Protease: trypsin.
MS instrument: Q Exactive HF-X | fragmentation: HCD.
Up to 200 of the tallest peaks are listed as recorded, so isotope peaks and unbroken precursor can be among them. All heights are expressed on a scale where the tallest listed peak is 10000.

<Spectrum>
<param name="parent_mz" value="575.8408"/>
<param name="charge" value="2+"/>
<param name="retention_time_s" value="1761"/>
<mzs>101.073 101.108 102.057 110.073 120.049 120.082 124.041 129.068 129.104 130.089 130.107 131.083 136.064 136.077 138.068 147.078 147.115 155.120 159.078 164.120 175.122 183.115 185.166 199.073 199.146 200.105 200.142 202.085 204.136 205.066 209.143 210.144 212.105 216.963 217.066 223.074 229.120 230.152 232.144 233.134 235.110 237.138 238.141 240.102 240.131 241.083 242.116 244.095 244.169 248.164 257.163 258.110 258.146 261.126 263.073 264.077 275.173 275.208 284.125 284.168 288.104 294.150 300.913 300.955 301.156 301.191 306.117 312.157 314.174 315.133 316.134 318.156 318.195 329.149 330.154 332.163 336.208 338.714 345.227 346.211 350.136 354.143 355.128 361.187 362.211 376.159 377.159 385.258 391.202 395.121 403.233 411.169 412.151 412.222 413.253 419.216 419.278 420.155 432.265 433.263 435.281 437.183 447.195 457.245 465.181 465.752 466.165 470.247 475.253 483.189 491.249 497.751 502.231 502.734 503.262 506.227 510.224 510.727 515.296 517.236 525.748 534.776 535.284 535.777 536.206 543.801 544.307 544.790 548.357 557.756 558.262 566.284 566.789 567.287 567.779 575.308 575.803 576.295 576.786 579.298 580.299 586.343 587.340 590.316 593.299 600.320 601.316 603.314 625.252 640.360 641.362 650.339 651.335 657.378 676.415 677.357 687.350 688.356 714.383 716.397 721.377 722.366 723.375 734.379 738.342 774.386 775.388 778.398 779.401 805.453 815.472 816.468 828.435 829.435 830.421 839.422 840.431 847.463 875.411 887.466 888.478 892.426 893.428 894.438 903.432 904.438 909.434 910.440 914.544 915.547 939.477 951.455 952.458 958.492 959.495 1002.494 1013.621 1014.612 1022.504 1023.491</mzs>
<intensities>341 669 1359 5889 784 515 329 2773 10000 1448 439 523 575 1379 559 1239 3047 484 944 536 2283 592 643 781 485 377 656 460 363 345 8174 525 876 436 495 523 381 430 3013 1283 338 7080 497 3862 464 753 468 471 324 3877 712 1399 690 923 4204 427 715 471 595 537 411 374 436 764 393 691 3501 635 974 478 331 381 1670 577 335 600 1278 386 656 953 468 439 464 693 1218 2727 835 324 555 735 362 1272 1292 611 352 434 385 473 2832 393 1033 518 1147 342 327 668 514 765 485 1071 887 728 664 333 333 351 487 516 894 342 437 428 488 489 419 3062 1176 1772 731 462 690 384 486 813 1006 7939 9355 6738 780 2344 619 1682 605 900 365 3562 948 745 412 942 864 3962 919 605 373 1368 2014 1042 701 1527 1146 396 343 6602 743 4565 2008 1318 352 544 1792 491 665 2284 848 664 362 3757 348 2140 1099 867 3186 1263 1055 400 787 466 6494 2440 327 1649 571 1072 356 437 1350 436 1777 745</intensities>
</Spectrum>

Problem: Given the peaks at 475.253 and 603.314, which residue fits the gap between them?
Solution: Gap: 128.061 | Match: glutamine (Q) | Residue mass: 128.059

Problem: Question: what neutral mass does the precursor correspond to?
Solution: The neutral mass is 1149.667 Da, from (m/z − 1.00728) × 2.

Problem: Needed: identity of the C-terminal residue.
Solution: Residue: lysine (K).

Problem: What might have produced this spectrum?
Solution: HVVVIQEAQK, near certain, 99%

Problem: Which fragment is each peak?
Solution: y1 147.115; y2 275.173; y3 346.211; y4 475.253; y5 603.314; y6 716.397; y7 815.472; y8 914.544; y9 1013.621; b2 237.138; b3 336.208; b4 435.281; b5 548.357; b6 676.415; b6++ 338.714; b7 805.453; b7++ 403.233; y1-H2O 129.104; y1-NH3 130.089; y2-H2O 257.163; y2-NH3 258.146; y4-H2O 457.245; b3-H2O 318.195; a2 209.143; internal-QEA 329.149; imm(Q) 101.073; imm(K) 101.108; imm(E) 102.057; imm(H) 110.073; y1-H2O iso1 130.107; a2 iso1 210.144; b2 iso1 238.141; y8 iso1 915.547

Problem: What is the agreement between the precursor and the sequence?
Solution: Against the calculated m/z of 575.8326, the error is +14.3 ppm.

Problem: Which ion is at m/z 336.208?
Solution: You are looking at b3 at m/z 336.208, which corresponds to the first 3 residues (HVV), charge 1+.